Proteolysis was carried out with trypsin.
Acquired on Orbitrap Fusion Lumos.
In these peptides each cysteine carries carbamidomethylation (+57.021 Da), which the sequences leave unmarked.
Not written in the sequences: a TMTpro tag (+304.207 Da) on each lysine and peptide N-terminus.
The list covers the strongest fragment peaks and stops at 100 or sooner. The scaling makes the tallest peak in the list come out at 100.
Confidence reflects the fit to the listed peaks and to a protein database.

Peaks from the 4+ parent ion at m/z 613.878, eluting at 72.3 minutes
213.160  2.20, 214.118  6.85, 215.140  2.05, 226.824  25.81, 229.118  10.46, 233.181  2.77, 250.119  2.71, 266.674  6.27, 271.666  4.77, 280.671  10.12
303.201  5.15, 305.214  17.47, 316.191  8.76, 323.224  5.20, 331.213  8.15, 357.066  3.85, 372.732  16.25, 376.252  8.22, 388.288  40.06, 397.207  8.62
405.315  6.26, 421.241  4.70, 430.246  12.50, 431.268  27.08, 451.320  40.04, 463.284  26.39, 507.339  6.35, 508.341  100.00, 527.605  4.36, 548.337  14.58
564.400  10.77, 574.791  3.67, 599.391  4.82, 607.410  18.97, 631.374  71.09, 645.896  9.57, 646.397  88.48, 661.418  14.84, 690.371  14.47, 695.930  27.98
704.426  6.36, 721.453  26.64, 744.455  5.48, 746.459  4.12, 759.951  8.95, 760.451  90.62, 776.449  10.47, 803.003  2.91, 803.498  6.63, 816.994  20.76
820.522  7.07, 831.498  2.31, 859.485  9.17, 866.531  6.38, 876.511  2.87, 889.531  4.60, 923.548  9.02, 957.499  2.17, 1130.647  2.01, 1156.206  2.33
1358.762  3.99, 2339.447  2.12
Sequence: ASPALDKVEIVNVGK
Match probability: 65%
Alternatives: ASPALDKVELVNVGK, 35%
The sequence fits with Ile and with Leu.
Peak annotations under the best match: 508.341 y2, 760.451 b9++, 646.397 b7++, 631.374 b4, 451.320 y1, 695.930 b8++, 721.453 y4, 463.284 b2, 816.994 b10++, 607.410 y3, 305.214 cleaved tag, 661.418 LDK internal, 548.337 DK internal, 776.449 DKVE internal, 229.118 LD internal, 859.485 b6, 923.548 b12++, 397.207 PALD internal, 376.252 b1, 820.522 y5, 214.118 VN internal, 803.498 y5-NH3, 866.531 b11++, 704.426 y4-NH3, 744.455 b5, 213.160 IV internal